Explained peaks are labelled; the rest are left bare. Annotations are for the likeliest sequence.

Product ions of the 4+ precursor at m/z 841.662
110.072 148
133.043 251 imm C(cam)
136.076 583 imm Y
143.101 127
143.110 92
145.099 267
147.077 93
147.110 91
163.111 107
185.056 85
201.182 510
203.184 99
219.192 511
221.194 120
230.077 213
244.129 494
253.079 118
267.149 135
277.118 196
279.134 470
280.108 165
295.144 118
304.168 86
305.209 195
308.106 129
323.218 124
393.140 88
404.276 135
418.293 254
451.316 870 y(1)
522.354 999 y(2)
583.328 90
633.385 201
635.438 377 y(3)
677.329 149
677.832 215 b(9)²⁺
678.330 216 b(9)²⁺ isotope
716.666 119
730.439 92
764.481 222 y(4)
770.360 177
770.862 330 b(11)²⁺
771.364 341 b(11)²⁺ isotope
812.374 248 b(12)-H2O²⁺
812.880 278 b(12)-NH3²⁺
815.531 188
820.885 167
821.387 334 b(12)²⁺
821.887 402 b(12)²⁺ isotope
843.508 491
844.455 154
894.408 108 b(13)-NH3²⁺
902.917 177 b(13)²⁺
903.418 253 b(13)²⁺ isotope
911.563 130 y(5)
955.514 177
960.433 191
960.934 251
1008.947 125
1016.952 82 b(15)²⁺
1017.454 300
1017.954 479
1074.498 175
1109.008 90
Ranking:
  [+304.2054]-N[+0.9840]YRPVC[+57.0215]GSDGETYNNIC[+57.0215]FFEIAK[+304.2054]: very low, 20%
  [+304.2054]-NYRPVC[+57.0215]GSDGETYNN[+0.9840]IC[+57.0215]FFEIAK[+304.2054]: very low, 10%
  [+304.2054]-NYRPVC[+57.0215]GSDGETYN[+0.9840]NIC[+57.0215]FFEIAK[+304.2054]: very low, 5%
These differ only in where the modification sits.
Measured neutral mass: 3362.619 Da

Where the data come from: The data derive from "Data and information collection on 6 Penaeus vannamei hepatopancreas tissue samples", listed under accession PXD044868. Material from Penaeus vannamei was analysed. Sample conditions: material: hepatopancreas; treatment: white spot syndrome virus infection; time: 12 h post infection. The peptides result from digestion with trypsin. The spectra were recorded on Q Exactive HF.